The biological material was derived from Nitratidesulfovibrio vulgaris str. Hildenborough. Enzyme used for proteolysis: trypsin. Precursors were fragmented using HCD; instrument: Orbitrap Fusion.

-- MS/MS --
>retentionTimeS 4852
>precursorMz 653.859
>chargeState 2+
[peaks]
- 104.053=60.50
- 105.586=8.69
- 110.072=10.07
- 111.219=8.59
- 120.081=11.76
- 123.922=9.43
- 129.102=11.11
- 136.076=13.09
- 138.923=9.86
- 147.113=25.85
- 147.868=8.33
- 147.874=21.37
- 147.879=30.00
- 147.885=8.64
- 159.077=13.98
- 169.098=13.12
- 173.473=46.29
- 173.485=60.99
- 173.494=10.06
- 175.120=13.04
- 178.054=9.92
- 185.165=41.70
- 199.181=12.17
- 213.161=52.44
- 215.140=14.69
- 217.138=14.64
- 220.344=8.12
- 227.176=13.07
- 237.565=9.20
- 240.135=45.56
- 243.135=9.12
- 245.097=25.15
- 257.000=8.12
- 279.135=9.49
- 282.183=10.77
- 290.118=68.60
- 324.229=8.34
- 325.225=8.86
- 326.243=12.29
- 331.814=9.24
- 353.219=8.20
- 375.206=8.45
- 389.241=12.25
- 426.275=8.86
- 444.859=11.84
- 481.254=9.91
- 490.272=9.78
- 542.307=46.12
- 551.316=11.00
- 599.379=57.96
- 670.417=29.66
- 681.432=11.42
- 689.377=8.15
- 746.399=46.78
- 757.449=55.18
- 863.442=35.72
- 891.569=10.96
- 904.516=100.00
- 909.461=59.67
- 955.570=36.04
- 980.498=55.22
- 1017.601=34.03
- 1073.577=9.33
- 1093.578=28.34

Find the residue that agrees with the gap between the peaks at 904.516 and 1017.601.
A gap of 113.085 fits leucine or isoleucine (L/I), residue mass 113.084.

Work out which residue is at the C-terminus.
K, lysine.

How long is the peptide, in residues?
It has 12 residues.

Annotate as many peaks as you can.
mz,ion
104.053,immonium M
120.081,immonium F
129.102,y1-H2O
147.113,y1
159.077,b2
282.183,internal-API
290.118,b3
324.229,internal-PII
389.241,y3
599.379,y5
670.417,y6
757.449,y7
904.516,y8
1017.601,y9

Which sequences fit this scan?
TGMLFSAPIIEK
Estimated probability: 0.99
Further peaks fit a co-eluting peptide: VLLAYGFPGNVR/2 at m/z 653.37, with y1 175.120, b2 213.161, b3 326.243, y5 542.307, y6 689.377, y7 746.399, y8 909.461, y9 980.498, y10 1093.578